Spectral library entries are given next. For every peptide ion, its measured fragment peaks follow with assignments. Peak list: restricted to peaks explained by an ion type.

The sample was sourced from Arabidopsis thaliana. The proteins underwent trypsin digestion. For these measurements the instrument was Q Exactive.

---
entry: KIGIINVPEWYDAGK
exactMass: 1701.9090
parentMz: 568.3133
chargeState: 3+
m_z: [390.199,465.178,474.212,483.225,525.382,553.262,576.245,622.397,639.419,691.280,710.494,738.498,739.351,762.309,850.375,868.389,947.424,965.440]
ab: [15,7,6,39,17,26,5,27,52,19,10,27,54,6,12,40,9,100]
ion: ["y4","internal WYD","y8-H2O^2","y8^2","b5","y5","internal PEWY","b6-NH3","b6","internal PEWYD","a7","b7","y6","internal PEWYDA","y7-H2O","y7","y8-H2O","y8"]
Assignment confidence: confident

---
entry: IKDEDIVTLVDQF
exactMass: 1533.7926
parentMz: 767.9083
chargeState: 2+
m_z: [343.162,409.176,448.739,473.192,491.214,505.289,508.240,583.277,601.289,621.326,686.375,696.357,714.372,722.372,785.440,795.420,813.439,896.478,914.487,1009.561,1027.572,1126.638,1241.666]
ab: [14,21,12,18,5,13,7,12,35,8,13,12,44,6,13,10,69,53,85,30,100,56,40]
ion: ["internal VDQ","y3","b8-H2O^2","internal DEDI","y4-NH3","b9-H2O^2","y4","b5-H2O","b5","y5","a6","b6-H2O","b6","y6","a7","b7-H2O","b7","b8-H2O","b8","b9-H2O","b9","b10","b11"]
Assignment confidence: confident

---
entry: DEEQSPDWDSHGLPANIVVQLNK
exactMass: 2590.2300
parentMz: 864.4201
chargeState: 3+
m_z: [548.332,571.201,589.221,601.376,700.442,738.286,745.431,802.940,813.524,895.976,927.563,953.498,993.517,998.618,1002.024,1036.535,1045.540,1078.640,1095.662,1101.057,1174.100,1265.767]
ab: [8,5,8,16,15,4,4,3,3,13,12,6,9,4,100,11,72,4,74,28,11,25]
ion: ["y10^2","b5-H2O","b5","y5","y6","internal PDWDSH","y14^2","y15^2","y7","y16^2","y8","y17^2","y18-NH3^2","y9","y18^2","y19-H2O^2","y19^2","y10-NH3","y10","y20-NH3^2","y21^2","y12"]
Assignment confidence: confident